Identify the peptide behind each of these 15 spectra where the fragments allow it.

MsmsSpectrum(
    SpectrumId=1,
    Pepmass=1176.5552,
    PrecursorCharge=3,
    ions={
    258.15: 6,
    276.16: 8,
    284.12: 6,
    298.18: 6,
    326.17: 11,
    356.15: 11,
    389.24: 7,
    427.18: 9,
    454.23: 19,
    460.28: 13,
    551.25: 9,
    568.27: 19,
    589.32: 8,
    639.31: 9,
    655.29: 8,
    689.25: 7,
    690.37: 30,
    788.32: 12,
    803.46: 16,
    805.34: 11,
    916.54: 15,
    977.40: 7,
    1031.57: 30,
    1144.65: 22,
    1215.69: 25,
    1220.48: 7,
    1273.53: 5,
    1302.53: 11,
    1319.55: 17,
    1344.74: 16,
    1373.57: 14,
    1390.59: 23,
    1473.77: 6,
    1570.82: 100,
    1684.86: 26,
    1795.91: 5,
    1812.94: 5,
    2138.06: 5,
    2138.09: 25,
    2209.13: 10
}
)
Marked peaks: 1570.82 (y14), 690.37 (y6), 1031.57 (y9), 1684.86 (y15), 1215.69 (y11), 2138.09 (y19), 1390.59 (b15), 1144.65 (y10), 568.27 (internal PDIQN), 454.23 (internal PDIQ), 1319.55 (b14), 803.46 (y7), 1344.74 (y12), 916.54 (y8), 1373.57 (b15-NH3), 460.28 (y4), 788.32 (b8-NH3), 326.17 (internal PDI), 805.34 (b8), 356.15 (internal PEE), 1302.53 (b14-NH3), 2209.13 (y20), 427.18 (internal PEEA), 655.29 (internal PEEALD), 276.16 (y2), 589.32 (y5), 977.40 (b10), 389.24 (y3), 689.25 (b7-NH3), 1220.48 (b13), 1473.77 (y13), 284.12 (internal APD), 258.15 (y2-H2O), 1795.91 (y16-NH3), 1812.94 (y16)
Hits:
* YGQS(+27.99)AGNVGDEGGVAPDIQNPEEALDLITEAIEK [likely, 65%]
* (+27.99)-YGQSAGNVGDEGGVAPDIQNPEEALDLITEAIEK [long shot, 5%]

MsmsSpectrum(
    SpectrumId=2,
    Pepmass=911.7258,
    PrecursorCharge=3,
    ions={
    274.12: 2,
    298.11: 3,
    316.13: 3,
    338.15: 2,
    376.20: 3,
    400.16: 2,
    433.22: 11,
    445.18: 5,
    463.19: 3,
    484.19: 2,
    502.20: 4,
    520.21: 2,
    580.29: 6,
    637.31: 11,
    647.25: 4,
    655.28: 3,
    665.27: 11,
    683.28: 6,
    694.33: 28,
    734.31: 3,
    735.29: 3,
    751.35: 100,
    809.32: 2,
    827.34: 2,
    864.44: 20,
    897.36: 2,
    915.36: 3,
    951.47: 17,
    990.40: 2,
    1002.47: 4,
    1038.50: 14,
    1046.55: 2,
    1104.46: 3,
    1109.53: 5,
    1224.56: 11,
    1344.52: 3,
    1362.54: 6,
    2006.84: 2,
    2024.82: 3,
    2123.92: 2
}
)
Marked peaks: 751.35 (y9), 694.33 (y8), 864.44 (y10), 951.47 (y11), 1038.50 (y12), 433.22 (y5), 665.27 (b8-H2O), 1224.56 (y14), 637.31 (y7), 580.29 (y6), 1362.54 (b17), 683.28 (b8), 1109.53 (y13), 445.18 (b6-H2O), 502.20 (b7-H2O), 1344.52 (b17-H2O), 376.20 (y4), 655.28 (a8), 915.36 (b10-H2O), 316.13 (b5), 463.19 (b6), 298.11 (b5-H2O), 990.40 (b11), 520.21 (b7)
Hits:
* GGGGSFGYSYGGGSGGGFS(+27.99)ASSLGGGFGGGSR [very likely, 90%]
PTMs: formylation on S19; Calculated monoisotopic mass: 2732.1487 Da; Mass error: +2.5 ppm; Species: Homo sapiens

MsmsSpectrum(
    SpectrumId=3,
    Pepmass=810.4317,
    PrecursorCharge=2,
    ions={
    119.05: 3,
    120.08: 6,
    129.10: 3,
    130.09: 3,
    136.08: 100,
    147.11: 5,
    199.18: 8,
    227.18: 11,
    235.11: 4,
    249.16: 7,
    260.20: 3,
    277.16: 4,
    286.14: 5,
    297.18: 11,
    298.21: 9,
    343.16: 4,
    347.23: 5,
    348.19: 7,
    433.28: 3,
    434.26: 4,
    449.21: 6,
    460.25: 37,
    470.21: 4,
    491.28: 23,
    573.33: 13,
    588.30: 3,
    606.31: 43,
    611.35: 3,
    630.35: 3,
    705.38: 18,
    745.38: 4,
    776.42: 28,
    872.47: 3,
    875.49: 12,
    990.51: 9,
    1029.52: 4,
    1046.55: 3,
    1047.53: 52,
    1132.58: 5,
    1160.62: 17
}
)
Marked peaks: 1047.53 (y11-NH3), 1160.62 (y12-NH3), 147.11 (y1), 347.23 (y3), 434.26 (y4), 1046.55 (y11-H2O), 260.20 (y2), 130.09 (y1-NH3), 129.10 (y1-H2O)
Hits:
* NTPEIRTSAAGSSSLK isolated at M+1 [likely, 65%]

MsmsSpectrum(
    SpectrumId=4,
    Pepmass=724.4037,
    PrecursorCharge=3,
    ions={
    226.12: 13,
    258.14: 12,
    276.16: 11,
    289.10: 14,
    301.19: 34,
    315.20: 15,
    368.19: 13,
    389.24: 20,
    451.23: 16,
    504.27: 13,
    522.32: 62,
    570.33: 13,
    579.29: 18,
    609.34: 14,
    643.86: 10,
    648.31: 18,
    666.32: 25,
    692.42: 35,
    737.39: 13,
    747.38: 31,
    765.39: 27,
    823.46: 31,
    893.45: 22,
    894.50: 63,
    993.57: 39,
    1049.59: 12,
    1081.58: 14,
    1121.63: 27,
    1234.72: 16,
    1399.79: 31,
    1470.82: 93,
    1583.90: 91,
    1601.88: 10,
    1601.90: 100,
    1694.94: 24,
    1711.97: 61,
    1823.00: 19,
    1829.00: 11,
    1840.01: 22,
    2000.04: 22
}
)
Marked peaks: 1601.90 (y15), 894.50 (y8), 522.32 (y4), 993.57 (y9), 692.42 (y6), 823.46 (y7), 1121.63 (y10), 1234.72 (y11), 609.34 (y11-NH3^2), 368.19 (internal PAAQ), 226.12 (b3-H2O), 570.33 (b6)
Hits:
* VSGVNLPAAQLQVAMGIPLHR [very likely, 90%]
PTMs: none; Calculated monoisotopic mass: 2170.2045 Da; Mass error: -7.0 ppm; Species: Sordaria macrospora

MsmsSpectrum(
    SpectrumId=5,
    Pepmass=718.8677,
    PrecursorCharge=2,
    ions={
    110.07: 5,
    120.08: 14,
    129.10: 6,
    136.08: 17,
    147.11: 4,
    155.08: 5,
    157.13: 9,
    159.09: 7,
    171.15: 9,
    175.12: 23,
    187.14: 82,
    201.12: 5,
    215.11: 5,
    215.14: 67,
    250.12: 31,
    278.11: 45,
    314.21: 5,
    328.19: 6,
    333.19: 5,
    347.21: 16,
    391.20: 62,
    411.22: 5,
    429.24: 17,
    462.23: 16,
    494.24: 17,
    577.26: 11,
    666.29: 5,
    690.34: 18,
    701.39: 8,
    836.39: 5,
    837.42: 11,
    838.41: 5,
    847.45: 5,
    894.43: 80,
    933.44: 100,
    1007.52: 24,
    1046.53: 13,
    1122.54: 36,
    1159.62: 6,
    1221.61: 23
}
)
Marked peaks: 933.44 (y9), 391.20 (b3), 278.11 (b2), 250.12 (a2), 175.12 (y1), 494.24 (y4), 136.08 (imm(Y)), 120.08 (imm(F)), 1046.53 (y10), 1159.62 (y11), 666.29 (y6), 836.39 (y8), 155.08 (internal PG)
Hits:
* NYIIPGLGDFGDR [very likely, 90%]
PTMs: none; Calculated monoisotopic mass: 1435.7096 Da; Mass error: +7.8 ppm; Species: Sordaria macrospora

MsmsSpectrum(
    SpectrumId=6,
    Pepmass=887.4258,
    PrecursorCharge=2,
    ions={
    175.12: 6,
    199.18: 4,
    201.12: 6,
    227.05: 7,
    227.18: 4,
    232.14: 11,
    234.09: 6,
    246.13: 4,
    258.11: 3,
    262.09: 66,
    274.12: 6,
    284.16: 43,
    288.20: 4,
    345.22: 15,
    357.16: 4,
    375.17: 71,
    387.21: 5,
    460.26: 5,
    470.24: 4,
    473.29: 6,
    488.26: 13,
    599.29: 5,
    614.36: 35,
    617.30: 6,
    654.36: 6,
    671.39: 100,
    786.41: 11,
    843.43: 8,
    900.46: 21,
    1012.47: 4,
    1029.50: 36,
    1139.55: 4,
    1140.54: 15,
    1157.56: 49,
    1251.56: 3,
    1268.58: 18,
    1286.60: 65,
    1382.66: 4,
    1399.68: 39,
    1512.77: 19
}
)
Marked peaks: nothing assigned
Hits: no peptide assigned

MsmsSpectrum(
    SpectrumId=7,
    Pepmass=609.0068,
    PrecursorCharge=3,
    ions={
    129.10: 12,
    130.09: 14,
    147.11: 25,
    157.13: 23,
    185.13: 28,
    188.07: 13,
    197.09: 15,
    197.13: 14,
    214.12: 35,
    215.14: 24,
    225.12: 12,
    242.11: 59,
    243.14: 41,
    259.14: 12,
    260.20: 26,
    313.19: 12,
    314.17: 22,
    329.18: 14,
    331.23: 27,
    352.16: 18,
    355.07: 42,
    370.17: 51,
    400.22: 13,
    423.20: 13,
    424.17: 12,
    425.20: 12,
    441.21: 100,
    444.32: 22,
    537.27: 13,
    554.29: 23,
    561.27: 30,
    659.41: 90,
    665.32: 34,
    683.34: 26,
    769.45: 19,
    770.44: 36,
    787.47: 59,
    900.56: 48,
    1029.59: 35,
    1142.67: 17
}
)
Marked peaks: 441.21 (b4), 659.41 (y6), 787.47 (y7), 242.11 (b2), 370.17 (b3), 900.56 (y8), 243.14 (internal LE), 770.44 (y7-NH3), 214.12 (a2), 1029.59 (y9), 665.32 (b6-H2O), 185.13 (internal AL), 331.23 (y3), 683.34 (b6), 260.20 (y2), 147.11 (y1), 215.14 (internal LE-CO), 554.29 (b5), 157.13 (internal AL-CO), 444.32 (y4), 314.17 (internal ALE), 769.45 (y7-H2O), 352.16 (b3-H2O), 1142.67 (y10), 130.09 (y1-NH3), 329.18 (internal LQS), 423.20 (b4-H2O), 400.22 (internal SQLA), 537.27 (b5-NH3), 225.12 (internal LE-H2O), 313.19 (internal QAL), 129.10 (y1-H2O)
Hits:
* (+27.99)-NVQALEIELQSQLALK [toss-up, 60%]

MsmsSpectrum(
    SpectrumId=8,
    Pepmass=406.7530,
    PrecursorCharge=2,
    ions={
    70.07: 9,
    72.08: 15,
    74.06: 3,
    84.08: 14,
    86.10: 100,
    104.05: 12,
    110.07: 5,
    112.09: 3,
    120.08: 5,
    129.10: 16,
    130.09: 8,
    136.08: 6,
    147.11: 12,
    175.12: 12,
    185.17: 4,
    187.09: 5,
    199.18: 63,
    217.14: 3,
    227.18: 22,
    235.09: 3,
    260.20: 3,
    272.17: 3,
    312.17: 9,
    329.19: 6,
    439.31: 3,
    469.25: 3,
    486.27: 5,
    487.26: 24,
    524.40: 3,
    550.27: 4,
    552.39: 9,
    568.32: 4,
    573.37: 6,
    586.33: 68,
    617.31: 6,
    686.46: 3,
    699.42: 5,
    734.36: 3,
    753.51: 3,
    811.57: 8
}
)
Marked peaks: 86.10 (imm(L/I)), 586.33 (y6), 199.18 (a2), 487.26 (y5), 227.18 (b2), 72.08 (imm(V)), 175.12 (y1), 70.07 (imm(P)), 312.17 (y3-NH3), 329.19 (y3), 699.42 (y7), 568.32 (y6-H2O), 469.25 (y5-H2O), 74.06 (imm(T)), 112.09 (imm(R-NH3))
Hits:
* IIVGTPGR [near certain, 99%]
PTMs: none; Calculated monoisotopic mass: 811.4916 Da; Mass error: -0.2 ppm

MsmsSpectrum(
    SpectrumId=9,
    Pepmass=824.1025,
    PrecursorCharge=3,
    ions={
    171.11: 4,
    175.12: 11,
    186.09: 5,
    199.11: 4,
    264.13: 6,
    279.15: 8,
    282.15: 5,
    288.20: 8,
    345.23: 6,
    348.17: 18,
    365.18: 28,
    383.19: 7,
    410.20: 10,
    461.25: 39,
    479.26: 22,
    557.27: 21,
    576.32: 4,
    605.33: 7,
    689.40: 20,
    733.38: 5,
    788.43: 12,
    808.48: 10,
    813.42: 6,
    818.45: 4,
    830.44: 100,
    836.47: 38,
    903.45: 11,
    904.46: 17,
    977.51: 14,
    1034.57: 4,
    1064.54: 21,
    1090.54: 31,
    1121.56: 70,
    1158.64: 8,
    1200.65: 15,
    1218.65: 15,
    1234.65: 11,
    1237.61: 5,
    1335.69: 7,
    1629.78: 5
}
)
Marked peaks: 830.44 (y7), 1121.56 (y10), 461.25 (b4-H2O), 836.47 (b7), 479.26 (b4), 1064.54 (y9), 689.40 (b6), 348.17 (b3-H2O), 1218.65 (b11-H2O), 977.51 (y8), 175.12 (y1), 1234.65 (y11), 808.48 (a7), 288.20 (y2), 279.15 (b2), 605.33 (y5), 1335.69 (y12), 813.42 (y7-NH3), 733.38 (y6), 1034.57 (b9), 818.45 (b7-H2O), 199.11 (internal PT), 171.11 (internal IG), 576.32 (b5)
Hits:
* (+27.99)-HLSLPLFPTTTIGSFPQTSEIR [very likely, 85%]
PTMs: formylation on the N-terminus; Calculated monoisotopic mass: 2469.2904 Da; Mass error: -1.9 ppm; Species: Sordaria macrospora

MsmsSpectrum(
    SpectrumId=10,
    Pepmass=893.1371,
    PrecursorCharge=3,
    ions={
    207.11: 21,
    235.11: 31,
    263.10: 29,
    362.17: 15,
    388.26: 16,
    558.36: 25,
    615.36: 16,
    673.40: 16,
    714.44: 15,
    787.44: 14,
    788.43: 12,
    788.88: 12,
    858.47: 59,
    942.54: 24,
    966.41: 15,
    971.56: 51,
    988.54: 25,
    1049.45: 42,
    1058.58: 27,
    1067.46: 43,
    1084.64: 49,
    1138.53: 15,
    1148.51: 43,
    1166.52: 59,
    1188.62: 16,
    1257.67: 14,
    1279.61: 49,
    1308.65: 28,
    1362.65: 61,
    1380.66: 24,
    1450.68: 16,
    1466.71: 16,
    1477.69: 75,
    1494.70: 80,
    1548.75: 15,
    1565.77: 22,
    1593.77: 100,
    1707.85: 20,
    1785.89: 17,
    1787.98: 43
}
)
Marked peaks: 1593.77 (b15), 1494.70 (b14), 1362.65 (b13-H2O), 858.47 (y9), 1166.52 (b11), 971.56 (y10), 1279.61 (b12), 1084.64 (y11), 1067.46 (b10), 1148.51 (b11-H2O), 1049.45 (b10-H2O), 235.11 (a2), 263.10 (b2), 558.36 (y6), 1380.66 (b13), 1565.77 (a15), 1466.71 (a14), 388.26 (y4), 362.17 (b3), 966.41 (b9), 1138.53 (a11), 788.88 (b15-NH3^2)
Hits:
* DFVASHDGHTVITNVLIANN(+0.98)GIAAVK [very likely, 90%]
* DFVASHDGHTVITNVLIAN(+0.98)NGIAAVK [long shot, 10%]
PTMs: deamidation on N20; Calculated monoisotopic mass: 2676.3871 Da; Mass error: +0.9 ppm; Species: Sordaria macrospora

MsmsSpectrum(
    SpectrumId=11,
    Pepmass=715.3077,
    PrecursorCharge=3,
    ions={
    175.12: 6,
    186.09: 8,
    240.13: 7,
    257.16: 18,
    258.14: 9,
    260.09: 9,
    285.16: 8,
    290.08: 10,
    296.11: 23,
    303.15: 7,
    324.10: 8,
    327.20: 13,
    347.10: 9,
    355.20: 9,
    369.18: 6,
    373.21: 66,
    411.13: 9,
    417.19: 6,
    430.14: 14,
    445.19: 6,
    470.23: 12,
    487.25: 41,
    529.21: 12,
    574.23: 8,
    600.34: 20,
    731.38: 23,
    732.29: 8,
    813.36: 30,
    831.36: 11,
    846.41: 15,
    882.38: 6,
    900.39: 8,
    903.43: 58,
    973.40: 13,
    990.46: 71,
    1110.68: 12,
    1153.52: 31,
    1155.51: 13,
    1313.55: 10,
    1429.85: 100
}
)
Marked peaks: 990.46 (y9), 373.21 (y3), 903.43 (y8), 487.25 (y4), 1153.52 (y10), 813.36 (b9-H2O), 296.11 (internal C(+57.02)Y-CO), 731.38 (y6), 600.34 (y5), 257.16 (a4), 846.41 (y7), 470.23 (y4-NH3), 831.36 (b9), 1313.55 (y11), 290.08 (internal C(+57.02)E), 258.14 (y2-H2O), 411.13 (internal C(+57.02)YS), 260.09 (internal SGD), 355.20 (y3-H2O), 347.10 (internal C(+57.02)EG), 574.23 (b6), 732.29 (b8), 285.16 (b4), 324.10 (internal C(+57.02)Y), 186.09 (b3), 445.19 (b5)
Hits:
* AGGVC(+57.02)EGTVC(+57.02)YSGDMLNPT(+27.99)K [very likely, 90%]
PTMs: carbamidomethylation on C5, carbamidomethylation on C10 and formylation on T19; Calculated monoisotopic mass: 2142.9020 Da; Mass error: -0.4 ppm; Species: Sordaria macrospora

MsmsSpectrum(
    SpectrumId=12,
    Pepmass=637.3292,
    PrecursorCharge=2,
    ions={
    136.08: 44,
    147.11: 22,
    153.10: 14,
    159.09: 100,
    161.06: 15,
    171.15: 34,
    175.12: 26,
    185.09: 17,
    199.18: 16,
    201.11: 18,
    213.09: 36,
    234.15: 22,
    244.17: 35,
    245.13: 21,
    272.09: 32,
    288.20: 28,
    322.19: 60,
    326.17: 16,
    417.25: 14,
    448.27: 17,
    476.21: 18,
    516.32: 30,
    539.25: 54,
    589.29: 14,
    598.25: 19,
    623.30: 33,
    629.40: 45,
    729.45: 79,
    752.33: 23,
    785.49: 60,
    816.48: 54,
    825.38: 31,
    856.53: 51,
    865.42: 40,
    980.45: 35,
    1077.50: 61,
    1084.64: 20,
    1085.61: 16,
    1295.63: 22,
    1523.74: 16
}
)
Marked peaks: 159.09 (imm(W)), 729.45 (y7), 816.48 (y8), 272.09 (b2), 147.11 (y1), 234.15 (y2), 448.27 (y4)
Hits:
* (+27.99)-DQWSPALTISK [very likely, 85%]
PTMs: formylation on the N-terminus; Calculated monoisotopic mass: 1272.6350 Da; Mass error: +6.9 ppm; Species: Sordaria macrospora

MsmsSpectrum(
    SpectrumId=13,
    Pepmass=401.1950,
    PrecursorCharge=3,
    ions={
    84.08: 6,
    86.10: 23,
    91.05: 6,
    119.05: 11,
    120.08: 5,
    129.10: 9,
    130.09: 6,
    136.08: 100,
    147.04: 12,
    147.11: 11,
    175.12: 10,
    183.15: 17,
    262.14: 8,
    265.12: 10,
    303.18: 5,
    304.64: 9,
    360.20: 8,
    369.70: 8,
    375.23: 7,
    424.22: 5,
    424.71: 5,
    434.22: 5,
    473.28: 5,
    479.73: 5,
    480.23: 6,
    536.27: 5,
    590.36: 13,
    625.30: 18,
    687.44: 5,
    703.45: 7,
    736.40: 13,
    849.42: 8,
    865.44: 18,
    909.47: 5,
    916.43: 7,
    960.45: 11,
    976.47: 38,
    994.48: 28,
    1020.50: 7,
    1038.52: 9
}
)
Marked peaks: nothing assigned
Hits: no peptide assigned

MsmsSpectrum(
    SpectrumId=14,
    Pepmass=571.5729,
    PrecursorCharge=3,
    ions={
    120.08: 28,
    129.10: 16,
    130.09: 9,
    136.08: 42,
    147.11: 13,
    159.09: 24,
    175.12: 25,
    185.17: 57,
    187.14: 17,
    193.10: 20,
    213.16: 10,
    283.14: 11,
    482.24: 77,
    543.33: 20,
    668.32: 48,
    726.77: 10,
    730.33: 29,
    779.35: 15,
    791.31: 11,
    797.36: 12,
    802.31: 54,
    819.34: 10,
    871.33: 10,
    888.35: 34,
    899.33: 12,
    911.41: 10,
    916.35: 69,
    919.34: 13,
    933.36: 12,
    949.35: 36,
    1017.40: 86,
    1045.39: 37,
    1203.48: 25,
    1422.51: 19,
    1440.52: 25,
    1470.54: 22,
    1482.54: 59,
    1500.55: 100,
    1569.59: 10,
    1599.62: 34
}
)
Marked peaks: 1500.55 (y11), 1017.40 (a8), 482.24 (y4), 916.35 (b7), 1482.54 (y11-H2O), 185.17 (a2), 802.31 (b6), 668.32 (y5), 136.08 (imm(Y)), 1045.39 (b8), 888.35 (a7), 1599.62 (y12), 175.12 (y1), 159.09 (imm(W)), 779.35 (y6-H2O), 899.33 (b7-NH3), 797.36 (y6), 791.31 (y12-H2O^2), 213.16 (b2), 911.41 (y7)
Hits:
* LVSWYDNEWGYSR, carrying a calcium ion in place of two protons (+37.947 Da) at an undetermined site [very likely, 90%]
Species: Sordaria macrospora

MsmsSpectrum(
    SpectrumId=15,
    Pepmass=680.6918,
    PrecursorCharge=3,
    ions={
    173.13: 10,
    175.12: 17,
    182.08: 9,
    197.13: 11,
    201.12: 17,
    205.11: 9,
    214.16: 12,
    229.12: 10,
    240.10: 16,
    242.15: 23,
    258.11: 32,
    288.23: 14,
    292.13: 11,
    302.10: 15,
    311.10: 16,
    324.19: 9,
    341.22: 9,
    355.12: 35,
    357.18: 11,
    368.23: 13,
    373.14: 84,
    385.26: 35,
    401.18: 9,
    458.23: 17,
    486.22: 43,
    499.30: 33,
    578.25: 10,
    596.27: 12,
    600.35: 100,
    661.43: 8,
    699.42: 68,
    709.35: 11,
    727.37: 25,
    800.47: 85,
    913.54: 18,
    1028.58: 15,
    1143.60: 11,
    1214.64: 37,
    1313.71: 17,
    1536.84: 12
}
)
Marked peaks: 600.35 (y5), 800.47 (y7), 373.14 (b3), 699.42 (y6), 486.22 (b4), 1214.64 (y11), 355.12 (b3-H2O), 385.26 (y3), 499.30 (y4), 258.11 (b2), 727.37 (b6), 242.15 (internal IQ), 913.54 (y8), 201.12 (internal TV), 458.23 (a4), 1313.71 (y12), 175.12 (y1), 240.10 (b2-H2O), 1028.58 (y9), 368.23 (y3-NH3), 596.27 (b5-H2O), 1536.84 (y14-H2O), 214.16 (internal IQ-CO), 1143.60 (y10), 709.35 (b6-H2O), 357.18 (internal QDI), 173.13 (internal TV-CO), 229.12 (internal DI), 341.22 (internal QLV)
Hits:
* (+27.99)-TQDIQLVADDLTVTNPIR [likely, 80%]
* T(+27.99)QDIQLVADDLTVTNPIR [long shot, 5%]
Species: Sordaria macrospora

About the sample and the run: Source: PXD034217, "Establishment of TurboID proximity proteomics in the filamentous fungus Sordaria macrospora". The specimen is from Sordaria macrospora. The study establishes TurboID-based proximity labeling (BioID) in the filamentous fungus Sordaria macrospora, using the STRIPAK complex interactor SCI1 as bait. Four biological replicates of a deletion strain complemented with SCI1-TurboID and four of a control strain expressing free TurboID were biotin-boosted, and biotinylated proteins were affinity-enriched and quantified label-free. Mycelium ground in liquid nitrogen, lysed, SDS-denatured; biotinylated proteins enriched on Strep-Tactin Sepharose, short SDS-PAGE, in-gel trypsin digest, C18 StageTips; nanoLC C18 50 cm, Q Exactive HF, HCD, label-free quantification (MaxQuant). Enzyme used for proteolysis: trypsin. What were the spectra measured on? Q Exactive HF. Charge deconvolution was applied to those fragments whose charge was readable.